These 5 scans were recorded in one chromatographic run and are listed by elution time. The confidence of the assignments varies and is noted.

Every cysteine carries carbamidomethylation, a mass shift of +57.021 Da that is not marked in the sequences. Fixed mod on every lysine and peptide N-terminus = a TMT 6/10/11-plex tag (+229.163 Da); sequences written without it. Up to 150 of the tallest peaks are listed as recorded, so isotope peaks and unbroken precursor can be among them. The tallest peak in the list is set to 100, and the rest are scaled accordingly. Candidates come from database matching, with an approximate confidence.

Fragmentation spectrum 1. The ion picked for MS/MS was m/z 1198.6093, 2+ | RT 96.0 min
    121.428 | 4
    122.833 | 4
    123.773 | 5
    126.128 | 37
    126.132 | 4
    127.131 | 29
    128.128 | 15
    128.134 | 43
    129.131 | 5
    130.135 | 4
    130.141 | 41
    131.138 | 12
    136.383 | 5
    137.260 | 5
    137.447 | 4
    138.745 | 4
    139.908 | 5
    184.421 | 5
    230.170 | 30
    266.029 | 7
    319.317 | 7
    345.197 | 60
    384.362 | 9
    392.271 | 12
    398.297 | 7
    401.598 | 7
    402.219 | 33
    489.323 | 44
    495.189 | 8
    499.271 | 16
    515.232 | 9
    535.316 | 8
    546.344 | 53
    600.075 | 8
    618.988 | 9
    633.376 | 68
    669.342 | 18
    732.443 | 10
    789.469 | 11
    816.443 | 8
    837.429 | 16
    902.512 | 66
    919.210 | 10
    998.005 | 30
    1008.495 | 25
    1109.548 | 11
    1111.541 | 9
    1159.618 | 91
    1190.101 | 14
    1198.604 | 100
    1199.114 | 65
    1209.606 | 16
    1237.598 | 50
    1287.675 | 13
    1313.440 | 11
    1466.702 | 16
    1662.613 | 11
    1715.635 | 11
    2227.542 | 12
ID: DGPP(ox)GPAGNTGAP(ox)GSP(ox)GVSGP(ox)K
Conf.: 0.75
Matched peaks:
  1198.60 precursor 2+
  1159.62 y10
  633.38 y4
  902.51 y7
  1199.11 precursor 2+ isotope
  345.20 b1
  546.34 y3
  1237.60 b12
  489.32 y2
  128.13 tag reporter
  130.14 tag reporter
  126.13 tag reporter
  402.22 b2
  230.17 whole tag
  998.01 y20 2+
  127.13 tag reporter
  1008.50 b9
  669.34 b5
  499.27 b3
  837.43 b7
  1209.61 a12
  128.13 tag reporter
  1190.10 precursor-NH3 2+
  1287.68 y12
  131.14 tag reporter
  1109.55 b10
  789.47 y6
  732.44 y5
  129.13 tag reporter
  126.13 tag reporter
  130.14 tag reporter

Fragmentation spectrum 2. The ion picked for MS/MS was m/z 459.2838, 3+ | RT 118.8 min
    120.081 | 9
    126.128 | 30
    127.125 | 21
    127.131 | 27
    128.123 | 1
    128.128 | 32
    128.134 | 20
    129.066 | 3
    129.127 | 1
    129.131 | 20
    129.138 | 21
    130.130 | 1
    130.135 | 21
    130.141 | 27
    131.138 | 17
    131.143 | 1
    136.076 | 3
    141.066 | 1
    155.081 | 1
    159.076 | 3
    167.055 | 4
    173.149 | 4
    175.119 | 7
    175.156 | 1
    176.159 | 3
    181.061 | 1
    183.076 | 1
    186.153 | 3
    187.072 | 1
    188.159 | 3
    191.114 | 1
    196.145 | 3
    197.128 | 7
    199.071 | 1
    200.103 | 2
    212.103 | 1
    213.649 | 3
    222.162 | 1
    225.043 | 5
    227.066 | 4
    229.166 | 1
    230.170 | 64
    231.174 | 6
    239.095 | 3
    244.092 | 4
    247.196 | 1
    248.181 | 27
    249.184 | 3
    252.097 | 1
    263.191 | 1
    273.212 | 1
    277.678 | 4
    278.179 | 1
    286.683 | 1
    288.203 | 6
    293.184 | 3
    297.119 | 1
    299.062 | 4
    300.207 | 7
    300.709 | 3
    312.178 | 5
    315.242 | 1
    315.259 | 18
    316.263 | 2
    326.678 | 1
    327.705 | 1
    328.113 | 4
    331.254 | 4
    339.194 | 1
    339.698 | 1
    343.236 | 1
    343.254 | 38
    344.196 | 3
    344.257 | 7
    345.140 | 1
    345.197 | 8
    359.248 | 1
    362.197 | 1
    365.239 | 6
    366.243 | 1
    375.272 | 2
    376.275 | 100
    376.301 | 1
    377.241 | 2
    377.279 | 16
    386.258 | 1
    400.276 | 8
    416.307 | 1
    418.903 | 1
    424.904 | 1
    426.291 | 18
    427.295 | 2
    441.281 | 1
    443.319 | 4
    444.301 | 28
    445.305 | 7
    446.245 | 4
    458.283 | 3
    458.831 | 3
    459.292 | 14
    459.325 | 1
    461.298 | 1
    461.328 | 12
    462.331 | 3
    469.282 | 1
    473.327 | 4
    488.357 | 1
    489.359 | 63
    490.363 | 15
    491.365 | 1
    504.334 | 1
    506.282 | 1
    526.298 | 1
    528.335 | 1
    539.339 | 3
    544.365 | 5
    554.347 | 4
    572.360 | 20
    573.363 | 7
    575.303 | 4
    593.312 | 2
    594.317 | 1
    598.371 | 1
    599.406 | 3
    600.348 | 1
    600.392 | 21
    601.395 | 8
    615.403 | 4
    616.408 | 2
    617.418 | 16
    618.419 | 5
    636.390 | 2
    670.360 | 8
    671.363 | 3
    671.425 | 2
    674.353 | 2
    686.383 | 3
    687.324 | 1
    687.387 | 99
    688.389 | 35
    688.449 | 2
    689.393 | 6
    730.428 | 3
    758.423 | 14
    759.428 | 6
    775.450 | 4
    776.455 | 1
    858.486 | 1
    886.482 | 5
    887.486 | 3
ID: ITQDAQLK at M+1
Conf.: 0.99
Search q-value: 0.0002; Order taken from the database: none
Matched peaks:
  376.28 y1
  687.39 b4
  230.17 whole tag
  489.36 y2
  343.25 b1
  688.39 b4 isotope
  128.13 tag reporter
  126.13 tag reporter
  444.30 b2
  127.13 tag reporter
  130.14 tag reporter
  600.39 y3-NH3
  127.13 tag reporter
  130.14 tag reporter
  129.14 tag reporter
  129.13 tag reporter
  128.13 tag reporter
  572.36 b3
  315.26 a1
  426.29 b2-H2O
  131.14 tag reporter
  377.28 y1 isotope
  617.42 y3
  490.36 y2 isotope
  758.42 b5
  601.40 y3-NH3 isotope
  670.36 b4-NH3
  344.26 b1 isotope
  573.36 b3 isotope
  445.31 b2 isotope
  689.39 b4 2nd isotope
  759.43 b5 isotope
  231.17 whole tag isotope
  618.42 y3 isotope
  544.37 a3
  886.48 b6
  554.35 b3-H2O
  244.09 internal-QD
  159.08 internal-DA-CO
  730.43 a5
  887.49 b6 isotope
  599.41 y3-H2O
  671.36 b4-NH3 isotope
  316.26 a1 isotope
  671.43 y4-NH3
  200.10 internal-AQ
  427.30 b2-H2O isotope
  688.45 y4
  359.25 y1-NH3
  416.31 a2
  187.07 internal-DA
  858.49 a6
  345.14 internal-TQD
  491.37 y2 2nd isotope
  131.14 tag reporter
  128.12 tag reporter
  130.13 tag reporter
  129.13 tag reporter

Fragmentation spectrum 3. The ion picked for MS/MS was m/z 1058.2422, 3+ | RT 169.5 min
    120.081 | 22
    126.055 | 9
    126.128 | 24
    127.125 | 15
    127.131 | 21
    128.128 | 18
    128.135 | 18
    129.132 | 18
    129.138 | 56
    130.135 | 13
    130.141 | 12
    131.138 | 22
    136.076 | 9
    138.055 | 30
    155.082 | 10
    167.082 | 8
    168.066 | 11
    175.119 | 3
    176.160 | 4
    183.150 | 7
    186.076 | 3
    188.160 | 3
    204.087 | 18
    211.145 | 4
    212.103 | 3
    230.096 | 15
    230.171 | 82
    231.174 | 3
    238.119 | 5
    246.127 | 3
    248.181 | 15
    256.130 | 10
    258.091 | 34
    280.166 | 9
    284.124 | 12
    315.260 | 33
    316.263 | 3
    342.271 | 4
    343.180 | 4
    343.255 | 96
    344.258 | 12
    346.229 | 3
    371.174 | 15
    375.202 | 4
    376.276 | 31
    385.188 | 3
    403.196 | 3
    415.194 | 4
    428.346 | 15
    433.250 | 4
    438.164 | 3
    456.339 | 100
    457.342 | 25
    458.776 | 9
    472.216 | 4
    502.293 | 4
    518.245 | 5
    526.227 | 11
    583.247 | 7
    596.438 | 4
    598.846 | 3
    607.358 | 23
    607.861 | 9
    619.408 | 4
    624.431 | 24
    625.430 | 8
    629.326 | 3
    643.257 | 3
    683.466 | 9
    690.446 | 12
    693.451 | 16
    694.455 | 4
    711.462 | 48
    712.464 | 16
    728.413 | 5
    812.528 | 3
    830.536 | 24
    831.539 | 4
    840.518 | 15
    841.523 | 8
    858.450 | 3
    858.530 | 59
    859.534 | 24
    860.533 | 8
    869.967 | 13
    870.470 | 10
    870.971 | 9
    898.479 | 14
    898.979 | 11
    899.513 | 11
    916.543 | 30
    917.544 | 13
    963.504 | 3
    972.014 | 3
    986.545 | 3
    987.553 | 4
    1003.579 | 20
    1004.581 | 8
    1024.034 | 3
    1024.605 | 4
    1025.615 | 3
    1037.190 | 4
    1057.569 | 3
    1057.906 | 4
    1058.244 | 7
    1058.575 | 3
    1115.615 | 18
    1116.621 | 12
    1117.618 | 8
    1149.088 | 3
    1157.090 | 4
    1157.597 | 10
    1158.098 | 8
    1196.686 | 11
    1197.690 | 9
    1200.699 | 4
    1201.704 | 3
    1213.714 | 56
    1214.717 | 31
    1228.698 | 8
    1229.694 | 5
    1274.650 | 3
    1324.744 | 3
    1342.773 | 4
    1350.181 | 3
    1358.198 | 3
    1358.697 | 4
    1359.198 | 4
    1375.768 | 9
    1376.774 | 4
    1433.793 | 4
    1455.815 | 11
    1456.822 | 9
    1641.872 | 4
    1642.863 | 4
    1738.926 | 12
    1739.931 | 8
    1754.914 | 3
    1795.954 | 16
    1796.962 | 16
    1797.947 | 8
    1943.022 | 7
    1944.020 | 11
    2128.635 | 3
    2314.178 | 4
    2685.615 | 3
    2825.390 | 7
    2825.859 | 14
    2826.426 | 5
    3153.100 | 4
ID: LLPASFPCIFGPGENQPLSPEASRK at M+2
Conf.: 0.99
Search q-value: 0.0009; Order taken from the database: P3-A4, P7-C8, G13-E14, N15-Q16, P17-L18, P20-E21, S23-R24
Matched peaks:
  456.34 b2
  343.26 b1
  230.17 whole tag
  858.53 b6
  1213.71 y9
  129.14 tag reporter
  711.46 b5
  258.09 internal-PC
  315.26 a1
  376.28 y1
  1214.72 y9 isotope
  916.54 y6
  457.34 b2 isotope
  126.13 tag reporter
  859.53 b6 isotope
  624.43 b4
  830.54 a6
  607.36 y9 2+
  120.08 imm(F)
  131.14 tag reporter
  127.13 tag reporter
  1003.58 y7
  1115.62 b8
  128.13 tag reporter
  129.13 tag reporter
  128.14 tag reporter
  712.46 b5 isotope
  1796.96 y15 isotope
  1795.95 y15
  693.45 b5-H2O
  371.17 internal-PCI
  428.35 a2
  230.10 internal-PC-CO
  840.52 b6-H2O
  127.13 tag reporter
  898.48 y15 2+
  130.14 tag reporter
  917.54 y6 isotope
  869.97 y14 2+
  1738.93 y14
  1116.62 b8 isotope
  344.26 b1 isotope
  284.12 internal-PGE
  130.14 tag reporter
  690.45 y4
  526.23 internal-PGENQ
  1944.02 y16 isotope
  1196.69 y9-NH3
  899.51 y6-NH3
  898.98 y15 2+ isotope
  1455.82 y11
  155.08 internal-GP
  870.47 y14 2+ isotope
  1157.60 y19 2+ isotope
  256.13 internal-PAS
  683.47 a5
  607.86 y9 2+ isotope
  458.78 y6 2+
  1456.82 y11 isotope
  1375.77 b10
  870.97 y14 2+ 2nd isotope
  1197.69 y9-NH3 isotope
  1228.70 b9
  1739.93 y14 isotope
  625.43 b4 isotope
  1117.62 b8 2nd isotope
  860.53 b6 2nd isotope
  841.52 b6-H2O isotope
  1004.58 y7 isotope
  1158.10 y19 2+ 2nd isotope
  1058.24 precursor 3+ 2nd isotope
  183.15 internal-LP-CO
  1943.02 y16
  238.12 internal-PAS-H2O
  728.41 y11 2+
  1229.69 b9 isotope
  518.25 internal-FPCI
  1641.87 y13
  619.41 y3
  211.15 internal-LP
  1642.86 y13 isotope
  831.54 a6 isotope
  987.55 y7-NH3 isotope
  1358.70 y23 2+ isotope
  502.29 y7 2+
  1157.09 y19 2+
  1376.77 b10 isotope
  1200.70 a9
  1359.20 y23 2+ 2nd isotope
  1057.91 precursor 3+ isotope
  694.46 b5-H2O isotope
  596.44 a4
  403.20 internal-PASF
  1324.74 y10-NH3
  231.17 whole tag isotope
  1057.57 precursor 3+
  1358.20 y23 2+
  1201.70 a9 isotope
  963.50 y16-NH3 2+
  986.55 y7-NH3
  972.01 y16 2+
  212.10 internal-GPG
  1058.58 precursor 3+ 3rd isotope
  598.85 y9-NH3 2+
  316.26 a1 isotope

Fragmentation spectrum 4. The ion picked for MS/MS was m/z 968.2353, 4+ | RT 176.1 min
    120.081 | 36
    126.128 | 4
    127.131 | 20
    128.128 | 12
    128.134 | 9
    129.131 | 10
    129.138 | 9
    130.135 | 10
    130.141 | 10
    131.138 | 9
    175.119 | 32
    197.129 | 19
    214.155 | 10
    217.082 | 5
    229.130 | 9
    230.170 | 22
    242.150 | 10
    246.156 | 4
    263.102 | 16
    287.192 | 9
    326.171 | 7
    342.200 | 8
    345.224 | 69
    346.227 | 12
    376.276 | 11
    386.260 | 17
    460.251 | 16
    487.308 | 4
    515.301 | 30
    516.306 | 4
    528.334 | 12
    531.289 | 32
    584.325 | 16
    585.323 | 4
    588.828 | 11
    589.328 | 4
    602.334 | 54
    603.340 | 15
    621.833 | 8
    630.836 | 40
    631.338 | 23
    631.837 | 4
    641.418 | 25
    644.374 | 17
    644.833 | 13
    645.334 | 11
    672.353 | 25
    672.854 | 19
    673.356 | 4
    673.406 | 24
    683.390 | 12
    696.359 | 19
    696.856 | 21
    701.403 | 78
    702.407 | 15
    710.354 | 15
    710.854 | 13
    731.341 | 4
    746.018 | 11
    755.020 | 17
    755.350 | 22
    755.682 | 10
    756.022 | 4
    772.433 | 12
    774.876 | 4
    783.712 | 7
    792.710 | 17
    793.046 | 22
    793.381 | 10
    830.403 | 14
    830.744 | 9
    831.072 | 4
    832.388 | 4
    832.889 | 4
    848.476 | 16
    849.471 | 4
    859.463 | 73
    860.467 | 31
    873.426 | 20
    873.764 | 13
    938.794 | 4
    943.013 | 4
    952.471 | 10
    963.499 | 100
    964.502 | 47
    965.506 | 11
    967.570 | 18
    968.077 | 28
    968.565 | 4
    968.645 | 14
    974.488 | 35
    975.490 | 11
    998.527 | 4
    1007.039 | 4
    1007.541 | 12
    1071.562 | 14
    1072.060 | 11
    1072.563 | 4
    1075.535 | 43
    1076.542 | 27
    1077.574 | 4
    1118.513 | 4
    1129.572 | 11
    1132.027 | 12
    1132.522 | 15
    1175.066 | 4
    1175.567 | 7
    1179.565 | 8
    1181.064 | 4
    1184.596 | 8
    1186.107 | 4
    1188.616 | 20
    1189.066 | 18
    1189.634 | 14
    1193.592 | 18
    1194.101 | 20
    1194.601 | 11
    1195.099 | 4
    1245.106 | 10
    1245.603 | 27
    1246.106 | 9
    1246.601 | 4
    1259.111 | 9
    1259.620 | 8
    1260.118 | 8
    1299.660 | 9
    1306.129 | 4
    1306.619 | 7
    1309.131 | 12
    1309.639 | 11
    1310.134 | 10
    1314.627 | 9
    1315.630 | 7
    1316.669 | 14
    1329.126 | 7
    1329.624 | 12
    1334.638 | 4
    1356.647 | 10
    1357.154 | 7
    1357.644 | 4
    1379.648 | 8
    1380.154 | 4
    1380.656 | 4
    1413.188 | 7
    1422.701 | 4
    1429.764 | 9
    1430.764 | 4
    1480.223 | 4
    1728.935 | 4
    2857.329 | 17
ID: GVESVFDIM(ox)EMEDEERNALLQLTDSQIADVAR at M+1
Conf.: 0.85
Could also be: GVESVFDIMEM(ox)EDEERNALLQLTDSQIADVAR at M+1 0.05
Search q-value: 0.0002; Order taken from the database: I8-E10, E12-D13, E15-L19
Matched peaks, taking the likeliest candidate:
  963.50 b7
  701.40 b5
  859.46 y8
  345.22 y3
  602.33 b4
  964.50 b7 isotope
  1075.54 y10
  120.08 imm(F)
  974.49 y9
  531.29 y5
  175.12 y1
  860.47 y8 isotope
  515.30 b3
  1076.54 y10 isotope
  673.41 a5
  230.17 whole tag
  1194.10 y21 2+ isotope
  1188.62 y11
  127.13 tag reporter
  1193.59 y21 2+
  644.37 y6
  386.26 b2
  263.10 internal-FD
  460.25 y4
  584.33 b4-H2O
  848.48 b6
  603.34 b4 isotope
  702.41 b5 isotope
  1316.67 y12
  1071.56 y19 2+
  772.43 y7
  128.13 tag reporter
  346.23 y3 isotope
  1007.54 y18 2+ isotope
  683.39 b5-H2O
  1194.60 y21 2+ 2nd isotope
  975.49 y9 isotope
  965.51 b7 2nd isotope
  1072.06 y19 2+ isotope
  130.14 tag reporter
  130.14 tag reporter
  129.13 tag reporter
  242.15 internal-LQ
  214.16 internal-LQ-CO
  131.14 tag reporter
  1314.63 y23-H2O 2+
  1259.11 y22 2+
  129.14 tag reporter
  128.13 tag reporter
  1299.66 y12-NH3
  1429.76 y13
  229.13 y2-NH3
  287.19 b1
  1184.60 y21-H2O 2+
  1260.12 y22 2+ 2nd isotope
  1259.62 y22 2+ isotope
  217.08 internal-ES
  1195.10 y21 2+ 3rd isotope
  998.53 y18-NH3 2+
  1072.56 y19 2+ 2nd isotope
  1007.04 y18 2+
  1334.64 b10-H2O
  246.16 y2
  487.31 a3
  516.31 b3 isotope
  1430.76 y13 isotope
  126.13 tag reporter

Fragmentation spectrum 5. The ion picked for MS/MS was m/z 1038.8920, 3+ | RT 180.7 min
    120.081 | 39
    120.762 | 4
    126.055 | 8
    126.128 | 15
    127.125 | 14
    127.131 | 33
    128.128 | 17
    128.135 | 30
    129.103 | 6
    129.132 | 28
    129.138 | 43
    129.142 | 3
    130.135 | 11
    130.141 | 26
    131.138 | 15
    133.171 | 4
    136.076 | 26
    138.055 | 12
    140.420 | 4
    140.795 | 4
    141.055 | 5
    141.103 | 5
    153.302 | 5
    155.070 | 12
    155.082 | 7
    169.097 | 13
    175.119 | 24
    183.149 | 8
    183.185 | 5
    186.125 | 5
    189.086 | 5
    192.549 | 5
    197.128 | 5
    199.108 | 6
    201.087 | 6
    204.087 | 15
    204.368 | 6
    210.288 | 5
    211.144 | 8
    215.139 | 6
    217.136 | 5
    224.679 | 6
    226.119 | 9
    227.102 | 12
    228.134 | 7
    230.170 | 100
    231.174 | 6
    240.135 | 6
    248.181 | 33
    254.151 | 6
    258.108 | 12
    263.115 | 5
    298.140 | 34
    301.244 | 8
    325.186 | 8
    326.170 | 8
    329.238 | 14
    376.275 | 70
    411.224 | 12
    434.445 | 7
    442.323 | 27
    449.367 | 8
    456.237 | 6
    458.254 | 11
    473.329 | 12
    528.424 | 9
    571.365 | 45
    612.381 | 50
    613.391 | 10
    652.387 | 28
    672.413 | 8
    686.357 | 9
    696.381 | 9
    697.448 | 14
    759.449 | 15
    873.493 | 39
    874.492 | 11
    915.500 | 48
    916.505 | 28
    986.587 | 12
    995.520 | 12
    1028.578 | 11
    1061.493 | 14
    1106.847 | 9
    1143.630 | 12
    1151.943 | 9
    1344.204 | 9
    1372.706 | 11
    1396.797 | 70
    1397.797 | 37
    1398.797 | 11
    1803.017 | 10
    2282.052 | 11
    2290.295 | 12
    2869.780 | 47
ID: VLETQDLNGDGLMTPAELINFPGVALR at M+2
Conf.: 0.90
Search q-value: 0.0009; Order taken from the database: Q5-D6, N8-T14, P15-L18, P22-L26
Matched peaks:
  230.17 whole tag
  1396.80 y13
  612.38 y6
  915.50 b6
  571.37 b3
  129.14 tag reporter
  873.49 y8
  120.08 imm(F)
  1397.80 y13 isotope
  298.14 internal-PAE
  127.13 tag reporter
  128.14 tag reporter
  129.13 tag reporter
  916.51 b6 isotope
  442.32 b2
  130.14 tag reporter
  175.12 y1
  128.13 tag reporter
  131.14 tag reporter
  126.13 tag reporter
  759.45 y7
  329.24 b1
  127.13 tag reporter
  411.22 internal-PAEL
  986.59 y9
  1398.80 y13 2nd isotope
  130.14 tag reporter
  1028.58 b7
  874.49 y8 isotope
  672.41 b4
  325.19 internal-PGVA
  301.24 a1
  228.13 internal-GVA
  254.15 internal-PGV
  231.17 whole tag isotope
  129.14 tag reporter

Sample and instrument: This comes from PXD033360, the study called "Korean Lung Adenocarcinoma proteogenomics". Organism: Homo sapiens. Conditions of this sample: material: lung tissue; clinical group: never-smoker lung adenocarcinoma without EGFR or ALK alteration; extract: tryptic peptides, high-pH reversed-phase fraction, global proteome; fraction: 24. Digest: trypsin. Instrument: Q Exactive, HCD.